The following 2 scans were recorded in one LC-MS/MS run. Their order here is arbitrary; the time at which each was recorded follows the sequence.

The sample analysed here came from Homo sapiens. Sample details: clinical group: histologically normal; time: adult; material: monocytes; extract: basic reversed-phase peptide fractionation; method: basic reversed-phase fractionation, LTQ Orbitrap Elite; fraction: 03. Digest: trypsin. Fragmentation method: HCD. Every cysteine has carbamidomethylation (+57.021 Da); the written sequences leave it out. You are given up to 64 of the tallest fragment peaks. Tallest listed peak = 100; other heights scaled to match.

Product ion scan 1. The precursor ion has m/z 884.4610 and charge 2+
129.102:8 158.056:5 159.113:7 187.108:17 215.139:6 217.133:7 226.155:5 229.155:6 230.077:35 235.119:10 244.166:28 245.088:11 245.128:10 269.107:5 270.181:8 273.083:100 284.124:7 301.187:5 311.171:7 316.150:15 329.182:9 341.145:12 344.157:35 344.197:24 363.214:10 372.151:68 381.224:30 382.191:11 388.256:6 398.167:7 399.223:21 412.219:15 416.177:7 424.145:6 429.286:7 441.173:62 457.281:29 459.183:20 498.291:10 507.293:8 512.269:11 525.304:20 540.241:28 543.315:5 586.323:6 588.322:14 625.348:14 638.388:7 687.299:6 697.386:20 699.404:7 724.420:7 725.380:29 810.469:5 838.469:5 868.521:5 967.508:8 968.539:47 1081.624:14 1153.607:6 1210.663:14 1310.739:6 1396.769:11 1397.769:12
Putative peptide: [Carbamyl]-GGDVSVELPFVLMHPK - very high
Ions assigned: 244.166 (y(2)); 381.224 (y(3)); 512.269 (y(4)); 625.348 (y(5)); 724.420 (y(6)); 968.539 (y(8)); 1081.624 (y(9)); 1210.663 (y(10)); 1396.769 (y(12)); 158.056 (b(2)); 273.083 (b(3)); 372.151 (b(4)); 459.183 (b(5)); 687.299 (b(7)); 129.102 (y(1)-H2O); 226.155 (y(2)-H2O); 363.214 (y(3)-H2O); 441.173 (b(5)-H2O); 540.241 (b(6)-H2O); 245.088 (a(3)); 344.157 (a(4)); 159.113 (VS-CO internal); 187.108 (VS internal); 217.133 (PF-CO internal); 235.119 (HP internal); 245.128 (PF internal); 269.107 (MH internal); 316.150 (SVE internal); 344.197 (PFV internal); 382.191 (LMH internal); 457.281 (LPFV internal); 588.322 (PFVLM internal); 725.380 (PFVLMH internal); 1397.769 (y(12) isotope)
Eluted at 69.2 min

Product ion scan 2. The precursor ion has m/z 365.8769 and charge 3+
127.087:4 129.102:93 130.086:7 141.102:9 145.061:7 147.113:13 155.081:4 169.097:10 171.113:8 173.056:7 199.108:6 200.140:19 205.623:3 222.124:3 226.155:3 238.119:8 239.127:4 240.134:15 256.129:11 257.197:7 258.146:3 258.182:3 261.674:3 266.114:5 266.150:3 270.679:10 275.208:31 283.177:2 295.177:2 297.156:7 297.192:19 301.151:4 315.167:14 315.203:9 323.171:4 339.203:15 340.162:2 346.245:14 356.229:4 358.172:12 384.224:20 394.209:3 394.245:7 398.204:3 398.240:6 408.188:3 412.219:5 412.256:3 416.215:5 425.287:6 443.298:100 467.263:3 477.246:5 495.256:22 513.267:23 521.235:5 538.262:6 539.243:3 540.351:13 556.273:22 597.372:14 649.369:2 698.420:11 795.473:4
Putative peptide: [Carbamyl]-EKPTGPPAKK - very high
Ions assigned: 147.113 (y(1)); 275.208 (y(2)); 346.245 (y(3)); 443.298 (y(4)); 540.351 (y(5)); 270.679 (y(5)++); 597.372 (y(6)); 698.420 (y(7)); 795.473 (y(8)); 398.240 (y(8)++); 173.056 (b(1)); 301.151 (b(2)); 398.204 (b(3)); 556.273 (b(5)); 129.102 (y(1)-H2O); 130.086 (y(1)-NH3); 257.197 (y(2)-H2O); 258.182 (y(2)-NH3); 425.287 (y(4)-H2O); 538.262 (b(5)-H2O); 539.243 (b(5)-NH3); 145.061 (a(1)); 238.119 (PTG-H2O internal); 256.129 (PTG internal); 266.150 (PPA internal); 297.192 (PAK internal); 323.171 (GPPA internal); 384.224 (KPTG internal); 394.245 (PPAK internal)
Eluted at 9.7 min